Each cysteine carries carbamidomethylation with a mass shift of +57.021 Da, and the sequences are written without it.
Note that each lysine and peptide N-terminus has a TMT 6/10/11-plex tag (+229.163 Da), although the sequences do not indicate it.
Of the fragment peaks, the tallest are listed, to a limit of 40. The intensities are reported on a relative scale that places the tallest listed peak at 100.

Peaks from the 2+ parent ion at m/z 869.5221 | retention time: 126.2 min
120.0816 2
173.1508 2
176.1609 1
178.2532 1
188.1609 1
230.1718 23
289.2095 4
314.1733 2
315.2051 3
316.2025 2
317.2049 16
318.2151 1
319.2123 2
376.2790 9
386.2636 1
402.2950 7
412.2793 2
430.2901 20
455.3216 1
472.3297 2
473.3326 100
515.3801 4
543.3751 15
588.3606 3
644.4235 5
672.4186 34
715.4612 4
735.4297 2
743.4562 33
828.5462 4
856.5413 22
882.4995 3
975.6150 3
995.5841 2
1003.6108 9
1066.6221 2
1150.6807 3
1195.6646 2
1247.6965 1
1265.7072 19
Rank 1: SLLEALFFDPK, 99%
Mods: only the fixed ones
Chemical formula: C78[13C]8H134N14[15N]2O21
Theoretical neutral mass: 1737.0119 Da
Backbone bonds with an ion: 10 of 10
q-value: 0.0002
Source protein: DNA-directed RNA polymerase subunit beta (rpoB, B8G1V8)
Position in protein: 251-261
Taxon: Desulfitobacterium hafniense
Measured neutral mass: 1737.030 Da
Residues whose order the peaks leave open: none
Identified fragments: imm F = 120.0816; whole tag = 230.1718; a1 = 289.2095; LEA internal = 314.1733; b1 = 317.2049; y1 = 376.2790; a2 = 402.2950; b2-H2O = 412.2793; b2 = 430.2901; y2-H2O = 455.3216; y2 = 473.3326; a3 = 515.3801; b3 = 543.3751; y3 = 588.3606; a4 = 644.4235; b4 = 672.4186; a5 = 715.4612; y4 = 735.4297; b5 = 743.4562; a6 = 828.5462; b6 = 856.5413; y5 = 882.4995; a7 = 975.6150; y6 = 995.5841; b7 = 1003.6108; y7 = 1066.6221; b8 = 1150.6807; y8 = 1195.6646; b9-H2O = 1247.6965; b9 = 1265.7072

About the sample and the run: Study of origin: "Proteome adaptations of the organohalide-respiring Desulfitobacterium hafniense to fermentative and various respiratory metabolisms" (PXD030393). Sample from Desulfitobacterium hafniense DCB-2. Experimental condition: strain: DCB-2; material: cells; extract: OFF-Gel peptide fraction; fraction: 02. Proteolytic enzyme: trypsin. Spectra from Orbitrap Fusion Lumos, fragmentation method HCD.